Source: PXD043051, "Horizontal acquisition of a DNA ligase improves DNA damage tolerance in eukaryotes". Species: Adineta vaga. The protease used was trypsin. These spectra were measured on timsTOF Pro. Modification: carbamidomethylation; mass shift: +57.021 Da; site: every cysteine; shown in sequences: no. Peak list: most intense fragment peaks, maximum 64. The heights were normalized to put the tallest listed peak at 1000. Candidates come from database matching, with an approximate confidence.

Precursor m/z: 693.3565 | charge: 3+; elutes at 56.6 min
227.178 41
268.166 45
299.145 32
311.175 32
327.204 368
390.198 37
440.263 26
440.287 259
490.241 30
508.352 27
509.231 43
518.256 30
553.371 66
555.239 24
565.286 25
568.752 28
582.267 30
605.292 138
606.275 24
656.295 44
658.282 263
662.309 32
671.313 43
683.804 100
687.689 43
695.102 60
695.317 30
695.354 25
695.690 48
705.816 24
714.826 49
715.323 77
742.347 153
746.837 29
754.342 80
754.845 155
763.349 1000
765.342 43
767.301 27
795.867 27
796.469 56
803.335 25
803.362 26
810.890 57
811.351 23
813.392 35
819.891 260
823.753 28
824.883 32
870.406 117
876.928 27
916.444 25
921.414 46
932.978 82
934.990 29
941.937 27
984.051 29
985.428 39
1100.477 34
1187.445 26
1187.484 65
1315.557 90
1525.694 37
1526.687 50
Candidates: {"NVLLLPIGASDDGAHSQNEK": "99%"}
PTMs: none; Chemical formula: C88H144N26O32; Theoretical neutral mass: 2077.0440 Da; Precursor error: +1.8 ppm; Intensity explained: 75%; Backbone bonds with an ion: 15 of 19; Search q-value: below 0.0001; Stretches of unproven order: N1-V2, G8-A9, N18-K20
Assigned peaks: y15(2+) 763.349, b3 327.204, y13(2+) 658.282, y16(2+) 819.891, b4 440.287, y15-17(2+) 754.845, y6 742.347, y5 605.292, y8 870.406, y13 1315.557, y18(2+) 932.978, y15-18(2+) 754.342, y14(2+) 13C 715.323, b5 553.371, y11 1187.484, y16-18(2+) 810.890, y15 13C 1526.687, y14(2+) 714.826, internal PIG 268.166, precursor-17(3+) 687.689, internal LL 227.178, y9 985.428, y3 390.198, y15 1525.694, y7 813.392, y10 1100.477, y4 518.256, y14-18(2+) 705.816